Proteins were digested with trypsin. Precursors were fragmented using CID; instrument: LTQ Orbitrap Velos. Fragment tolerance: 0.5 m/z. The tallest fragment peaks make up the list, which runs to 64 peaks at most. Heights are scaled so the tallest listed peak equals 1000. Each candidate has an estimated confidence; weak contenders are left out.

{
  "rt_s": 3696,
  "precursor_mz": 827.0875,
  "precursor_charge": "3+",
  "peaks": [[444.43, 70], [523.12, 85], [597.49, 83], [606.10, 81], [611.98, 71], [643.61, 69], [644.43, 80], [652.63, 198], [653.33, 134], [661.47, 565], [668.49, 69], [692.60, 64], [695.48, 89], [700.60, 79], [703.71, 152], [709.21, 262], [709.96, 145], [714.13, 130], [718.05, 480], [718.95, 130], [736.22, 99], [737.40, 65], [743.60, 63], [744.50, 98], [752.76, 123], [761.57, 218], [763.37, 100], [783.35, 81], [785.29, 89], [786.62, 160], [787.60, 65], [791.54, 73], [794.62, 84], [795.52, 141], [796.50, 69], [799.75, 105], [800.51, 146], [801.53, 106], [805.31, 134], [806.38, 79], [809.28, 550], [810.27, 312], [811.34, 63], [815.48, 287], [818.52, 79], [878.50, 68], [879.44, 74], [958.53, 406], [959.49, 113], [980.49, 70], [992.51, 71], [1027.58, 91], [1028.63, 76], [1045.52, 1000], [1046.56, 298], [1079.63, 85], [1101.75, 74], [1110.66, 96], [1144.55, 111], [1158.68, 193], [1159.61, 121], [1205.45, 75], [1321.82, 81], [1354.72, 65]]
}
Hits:
- LVVHQDWNSNQLSN(deam)GNDIALLK (moderate)
- LVVHQDWNSNQLSNGN(deam)DIALLK (very weak)
Source protein: Chymotrypsin-like elastase family member 2A (CELA2A, P08419); Position in protein: 105-126; Species: Sus scrofa
Peak assignments, assuming the first: y4 = 444.43; y7 +NDI = 786.62; y9 +N(deam)G = 958.53; y10 +S = 1045.52; y11 +L = 1158.68; y14^2+ +SNQ = 744.50; b7 = 878.50; b8 +N = 992.51; b9 +S = 1079.63; b10^2+ +N = 597.49; b11 +Q = 1321.82; b11^2+ = 661.47; b12^2+ +L = 718.05; b13^2+ +S = 761.57; b20^2+ = 1110.66; y10-18 = 1027.58; b20-18^2+ = 1101.75; y7 isotope = 787.60; y9 isotope = 959.49; y10 isotope = 1046.56; y11 isotope = 1159.61